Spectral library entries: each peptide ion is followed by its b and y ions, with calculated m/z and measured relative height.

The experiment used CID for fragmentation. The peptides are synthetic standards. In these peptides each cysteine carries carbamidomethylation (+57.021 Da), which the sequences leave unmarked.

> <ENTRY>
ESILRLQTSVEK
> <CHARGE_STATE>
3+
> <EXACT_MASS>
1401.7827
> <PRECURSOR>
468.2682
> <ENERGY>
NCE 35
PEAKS
147.113:0.026 = y1
188.116:0.002 = y3++
217.082:0.006 = b2
231.632:0.015 = y4++
276.155:0.012 = y2
282.155:0.056 = y5++
300.179:0.005 = b5++
330.166:0.007 = b3
346.185:0.016 = y6++
375.224:0.029 = y3
402.727:0.084 = y7++
420.751:0.157 = b7++
443.250:0.011 = b4
462.256:0.760 = y4
480.777:1.000 = y8++
537.319:0.361 = y9++
563.304:0.959 = y5
564.325:0.182 = b10++
593.861:0.102 = y10++
599.351:0.008 = b5
637.377:0.031 = y11++
691.362:0.090 = y6
712.435:0.022 = b6
804.446:0.083 = y7
840.494:0.067 = b7
941.541:0.008 = b8

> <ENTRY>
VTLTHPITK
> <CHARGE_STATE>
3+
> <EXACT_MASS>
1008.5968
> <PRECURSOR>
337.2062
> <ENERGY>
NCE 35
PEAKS
124.584:0.001 = y2++
147.113:0.010 = y1
181.126:0.001 = y3++
201.123:0.259 = b2
229.652:0.149 = y4++
248.160:0.010 = y2
314.207:0.002 = b3
361.245:0.007 = y3
381.729:0.002 = b7++
405.248:0.580 = y7++
415.255:0.002 = b4
432.253:0.013 = b8++
455.771:1.000 = y8++
458.297:0.076 = y4
552.314:0.013 = b5
595.356:0.067 = y5
649.367:0.001 = b6
696.404:0.026 = y6
762.451:0.001 = b7
809.488:0.001 = y7

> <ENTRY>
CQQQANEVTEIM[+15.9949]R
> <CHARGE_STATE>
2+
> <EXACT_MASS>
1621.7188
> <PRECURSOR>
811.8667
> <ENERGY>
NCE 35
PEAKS
289.096:0.140 = b2
322.154:0.153 = y2
417.155:0.177 = b3
435.238:0.290 = y3
447.223:0.002 = y7++
504.245:0.009 = y8++
545.214:0.141 = b4
564.281:0.420 = y4
603.793:0.014 = y10++
616.251:0.156 = b5
665.329:1.000 = y5
667.822:0.095 = y11++
730.294:0.112 = b6
731.851:0.070 = y12++
764.397:0.468 = y6
859.336:0.118 = b7
893.440:0.243 = y7
958.405:0.271 = b8
1007.483:0.579 = y8
1059.452:0.126 = b9
1078.520:0.526 = y9
1188.495:0.165 = b10
1206.578:0.347 = y10
1301.579:0.122 = b11
1334.637:0.237 = y11
1448.615:0.082 = b12
1462.695:0.001 = y12

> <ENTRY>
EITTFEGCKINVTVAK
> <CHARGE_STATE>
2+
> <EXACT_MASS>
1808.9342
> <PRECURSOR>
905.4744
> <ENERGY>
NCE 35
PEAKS
317.218:0.075 = y3
344.182:0.042 = b3
418.266:0.211 = y4
445.229:0.053 = b4
517.334:0.090 = y5
545.308:0.043 = y10++
590.289:0.048 = b10++
592.298:0.064 = b5
631.377:0.328 = y6
647.311:0.124 = b11++
683.363:0.255 = y12++
696.845:0.239 = b12++
721.340:0.630 = b6
733.887:0.279 = y13++
744.461:0.412 = y7
747.369:0.090 = b13++
778.362:0.057 = b7
784.411:1.000 = y14++
796.903:0.162 = b14++
832.422:0.377 = b15++
840.953:0.514 = y15++
938.392:0.096 = b8
1032.587:0.168 = y9
1066.487:0.114 = b9
1089.609:0.990 = y10
1179.571:0.236 = b10
1218.651:0.563 = y11
1293.614:0.190 = b11
1365.719:0.154 = y12
1392.683:0.251 = b12
1466.767:0.075 = y13
1493.730:0.062 = b13
1567.815:0.102 = y14
1592.799:0.159 = b14
1663.836:0.156 = b15
1680.899:0.016 = y15

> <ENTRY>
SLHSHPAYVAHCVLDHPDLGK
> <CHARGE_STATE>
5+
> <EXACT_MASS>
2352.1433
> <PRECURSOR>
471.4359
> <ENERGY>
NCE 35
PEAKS
147.113:0.024 = y1
188.096:0.004 = b5+++
201.123:0.134 = b2
204.134:0.027 = y2
213.111:0.059 = b4++
220.447:0.001 = b6+++
244.126:0.007 = b7+++
261.133:0.010 = y7+++
265.153:1.000 = y5++
281.640:0.064 = b5++
298.828:0.014 = y8+++
317.218:0.285 = y3
330.167:0.046 = b6++
333.682:0.102 = y6++
338.182:0.108 = b3
355.182:0.028 = b10+++
365.685:0.093 = b7++
385.194:0.167 = y10+++
400.868:0.268 = b11+++
425.214:0.070 = b4
430.880:0.058 = y11+++
447.217:0.173 = b8++
447.738:0.173 = y8++
454.212:0.514 = b12+++
454.559:0.514 = y12+++
487.235:0.157 = b13+++
487.582:0.157 = y13+++
496.751:0.070 = b9++
497.272:0.282 = y9++
524.930:0.013 = b14+++
529.298:0.256 = y5
532.270:0.198 = b10++
541.936:0.543 = y14+++
562.273:0.387 = b5
563.272:0.292 = b15+++
565.615:0.138 = y15+++
577.287:0.254 = y10++
597.966:0.657 = y16+++
600.799:0.103 = b11++
608.958:0.546 = b16+++
641.309:0.009 = b17+++
643.653:0.044 = y17+++
645.817:0.050 = y11++
659.326:0.002 = b6
666.357:0.041 = y6
672.663:0.053 = y18+++
679.651:0.026 = b18+++
680.814:0.031 = b12++
681.335:0.146 = y12++
717.346:0.009 = b19+++
718.350:0.002 = y19+++
730.349:0.039 = b13++
730.363:0.039 = b7
730.869:0.039 = y13++
781.384:0.040 = y7
786.891:0.030 = b14++
812.401:0.140 = y14++
844.404:0.400 = b15++
847.920:0.019 = y15++
893.426:0.008 = b8
894.468:0.031 = y8
896.446:0.003 = y16++
1008.491:0.003 = y18++
1063.532:0.033 = b10
1200.591:0.007 = b11

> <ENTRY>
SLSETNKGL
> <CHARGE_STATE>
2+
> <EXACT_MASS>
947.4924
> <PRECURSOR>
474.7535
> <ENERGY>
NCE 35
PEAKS
132.102:0.001 = y1
189.123:0.058 = y2
201.123:0.312 = b2
216.134:0.001 = y4++
266.658:0.001 = y5++
288.155:0.052 = b3
317.218:0.018 = y3
331.179:0.001 = y6++
374.695:0.153 = y7++
409.206:0.029 = b8++
417.198:0.046 = b4
431.237:0.097 = y8++
431.261:0.097 = y4
518.246:0.021 = b5
532.309:0.189 = y5
632.289:0.012 = b6
661.352:0.120 = y6
748.384:1.000 = y7
760.384:0.093 = b7
817.405:0.101 = b8
861.468:0.002 = y8

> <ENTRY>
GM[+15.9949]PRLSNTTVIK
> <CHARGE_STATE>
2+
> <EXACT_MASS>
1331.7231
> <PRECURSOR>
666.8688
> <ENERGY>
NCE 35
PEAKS
205.064:0.030 = b2
260.197:0.277 = y2
302.117:0.014 = b3
359.265:0.074 = y3
386.692:0.028 = b7++
437.216:0.031 = b8++
438.263:0.054 = y8++
458.218:0.057 = b4
460.313:0.049 = y4
487.740:0.085 = b9++
516.314:0.028 = y9++
537.274:0.193 = b10++
561.361:0.136 = y5
564.840:0.212 = y10++
571.302:0.137 = b5
593.816:0.089 = b11++
638.358:0.080 = y11++
658.334:1.000 = b6
675.404:0.028 = y6
762.436:0.039 = y7
772.377:0.046 = b7
873.425:0.098 = b8
875.520:0.103 = y8
974.472:0.265 = b9
1031.621:0.012 = y9
1073.541:0.908 = b10
1128.674:0.028 = y10
1186.625:0.590 = b11

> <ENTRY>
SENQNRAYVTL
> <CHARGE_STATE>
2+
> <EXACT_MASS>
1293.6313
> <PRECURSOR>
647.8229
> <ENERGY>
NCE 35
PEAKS
217.082:0.012 = b2
233.150:0.348 = y2
331.125:0.005 = b3
332.218:0.099 = y3
365.167:0.001 = b6++
459.183:0.018 = b4
482.218:0.034 = b8++
495.281:0.054 = y4
531.752:0.285 = b9++
539.786:0.063 = y9++
566.318:0.026 = y5
573.226:0.298 = b5
582.276:1.000 = b10++
604.307:0.011 = y10++
722.420:0.019 = y6
729.327:0.059 = b6
800.365:0.120 = b7
836.462:0.025 = y7
963.428:0.370 = b8
964.521:0.129 = y8
1062.496:0.851 = b9
1078.564:0.016 = y9
1163.544:0.005 = b10
1207.607:0.001 = y10

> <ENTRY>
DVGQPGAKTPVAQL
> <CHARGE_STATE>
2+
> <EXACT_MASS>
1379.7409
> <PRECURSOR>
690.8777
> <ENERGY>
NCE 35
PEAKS
215.103:0.072 = b2
260.160:0.026 = y2
272.124:0.023 = b3
331.198:0.032 = y3
377.198:0.001 = b8++
400.183:0.194 = b4
414.253:0.001 = y8++
430.266:0.002 = y4
476.248:0.002 = b10++
491.290:0.069 = y10++
497.235:0.017 = b5
525.783:0.008 = b11++
527.319:0.099 = y5
554.257:0.011 = b6
555.319:0.013 = y11++
561.301:0.023 = b12++
583.830:0.070 = y12++
625.294:0.407 = b7
625.330:0.407 = b13++
628.366:0.045 = y6
633.364:0.013 = y13++
753.389:0.027 = b8
756.461:0.067 = y7
827.499:0.012 = y8
854.437:0.099 = b9
884.520:0.023 = y9
951.489:0.003 = b10
981.573:1.000 = y10
1050.558:0.120 = b11
1109.631:0.001 = y11
1121.595:0.131 = b12
1166.653:0.007 = y12
1249.654:0.001 = b13

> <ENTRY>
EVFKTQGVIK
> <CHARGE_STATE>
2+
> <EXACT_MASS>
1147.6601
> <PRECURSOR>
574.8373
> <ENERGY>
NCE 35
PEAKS
229.118:0.076 = b2
260.197:0.185 = y2
303.168:0.007 = b5++
323.200:0.008 = y6++
359.265:0.022 = y3
376.187:0.069 = b3
387.248:0.112 = y7++
395.708:0.009 = b7++
416.287:0.139 = y4
445.243:0.024 = b8++
460.782:1.000 = y8++
501.785:0.037 = b9++
504.282:0.060 = b4
510.316:0.231 = y9++
544.345:0.195 = y5
605.329:0.053 = b5
645.393:0.856 = y6
733.388:0.018 = b6
773.488:0.288 = y7
790.409:0.008 = b7
889.478:0.123 = b8
920.556:0.304 = y8
1002.562:0.190 = b9
1019.625:0.044 = y9